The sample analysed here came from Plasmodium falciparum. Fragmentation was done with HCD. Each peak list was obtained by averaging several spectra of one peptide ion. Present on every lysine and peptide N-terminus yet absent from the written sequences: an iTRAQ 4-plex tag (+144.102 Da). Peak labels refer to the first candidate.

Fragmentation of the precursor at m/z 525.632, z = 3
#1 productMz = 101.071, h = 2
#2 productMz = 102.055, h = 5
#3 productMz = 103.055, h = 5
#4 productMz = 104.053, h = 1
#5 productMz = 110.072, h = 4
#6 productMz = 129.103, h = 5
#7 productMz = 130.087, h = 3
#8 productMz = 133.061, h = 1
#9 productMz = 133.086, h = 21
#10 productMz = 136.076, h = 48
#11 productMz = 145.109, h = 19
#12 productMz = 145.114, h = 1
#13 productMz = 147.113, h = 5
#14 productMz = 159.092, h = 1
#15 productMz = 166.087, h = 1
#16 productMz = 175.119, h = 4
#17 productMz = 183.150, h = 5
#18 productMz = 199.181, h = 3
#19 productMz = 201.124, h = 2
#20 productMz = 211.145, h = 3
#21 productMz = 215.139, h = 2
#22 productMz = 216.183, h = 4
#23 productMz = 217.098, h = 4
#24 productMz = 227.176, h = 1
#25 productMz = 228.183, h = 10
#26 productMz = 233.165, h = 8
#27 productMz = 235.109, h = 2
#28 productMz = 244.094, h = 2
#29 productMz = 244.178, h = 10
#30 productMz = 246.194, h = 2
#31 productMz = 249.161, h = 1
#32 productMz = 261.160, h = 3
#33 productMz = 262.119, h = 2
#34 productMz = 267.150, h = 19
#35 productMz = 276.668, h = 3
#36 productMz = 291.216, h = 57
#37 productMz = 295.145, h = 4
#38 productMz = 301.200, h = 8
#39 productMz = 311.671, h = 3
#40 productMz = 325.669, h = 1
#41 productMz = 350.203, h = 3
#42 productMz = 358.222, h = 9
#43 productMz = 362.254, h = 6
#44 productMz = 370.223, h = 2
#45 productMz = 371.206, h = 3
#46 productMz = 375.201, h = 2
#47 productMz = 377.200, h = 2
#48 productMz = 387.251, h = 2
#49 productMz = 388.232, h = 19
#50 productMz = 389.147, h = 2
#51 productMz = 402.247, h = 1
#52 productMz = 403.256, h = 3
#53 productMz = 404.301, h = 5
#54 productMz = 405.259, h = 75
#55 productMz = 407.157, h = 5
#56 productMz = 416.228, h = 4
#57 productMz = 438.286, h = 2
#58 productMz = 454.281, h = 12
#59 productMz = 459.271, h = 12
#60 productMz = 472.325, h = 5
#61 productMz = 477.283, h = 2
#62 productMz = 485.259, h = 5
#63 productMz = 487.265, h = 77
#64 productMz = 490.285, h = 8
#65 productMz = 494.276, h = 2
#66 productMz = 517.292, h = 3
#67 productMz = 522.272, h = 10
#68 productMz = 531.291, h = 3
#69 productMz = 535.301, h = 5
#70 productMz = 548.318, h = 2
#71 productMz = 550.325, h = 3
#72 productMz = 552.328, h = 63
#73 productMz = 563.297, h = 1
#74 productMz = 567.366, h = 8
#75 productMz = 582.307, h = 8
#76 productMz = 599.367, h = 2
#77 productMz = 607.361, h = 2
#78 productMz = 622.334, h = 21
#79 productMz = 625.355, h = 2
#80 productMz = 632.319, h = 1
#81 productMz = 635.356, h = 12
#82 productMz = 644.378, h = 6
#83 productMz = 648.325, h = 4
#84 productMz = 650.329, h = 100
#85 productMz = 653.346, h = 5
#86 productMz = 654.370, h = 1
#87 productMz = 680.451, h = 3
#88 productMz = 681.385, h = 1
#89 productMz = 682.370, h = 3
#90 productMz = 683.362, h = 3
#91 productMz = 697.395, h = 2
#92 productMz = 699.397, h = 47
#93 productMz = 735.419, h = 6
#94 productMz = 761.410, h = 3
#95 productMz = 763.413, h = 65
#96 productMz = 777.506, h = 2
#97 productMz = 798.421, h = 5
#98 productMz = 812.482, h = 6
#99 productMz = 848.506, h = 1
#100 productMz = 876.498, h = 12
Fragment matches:
- imm E, 102.055
- imm Y, 136.076
- tag ion, 145.109
- internal LI-CO, 199.181
- a1, 216.183
- internal LI, 227.176
- internal IF-CO, 233.165
- internal NE, 244.094
- b1, 244.178
- internal IF, 261.160
- internal FN, 262.119
- internal FF-CO, 267.150
- y3^2, 276.668
- y1, 291.216
- internal FF, 295.145
- y4^2, 350.203
- b2, 358.222
- y2-H2O, 387.251
- y2-NH3, 388.232
- internal NEY-H2O, 389.147
- y2, 405.259
- internal NEY, 407.157
- a3, 459.271
- b3, 487.265
- internal IFFN, 522.272
- y3-NH3, 535.301
- y3, 552.328
- a4, 622.334
- b4-H2O, 632.319
- b4, 650.329
- y4-H2O, 681.385
- y4-NH3, 682.370
- y4-NH3 isotope, 683.362
- y4, 699.397
- a5, 735.419
- b5, 763.413
- y5, 812.482
- a6, 848.506
- b6, 876.498
Top candidate: VNEYLIFFNK
Certainty: almost certain
Alternatives: none
Formula: C71[13C]6H115N15[15N]2O18; Calculated mass: 1573.8748 Da; Intensity explained: 76%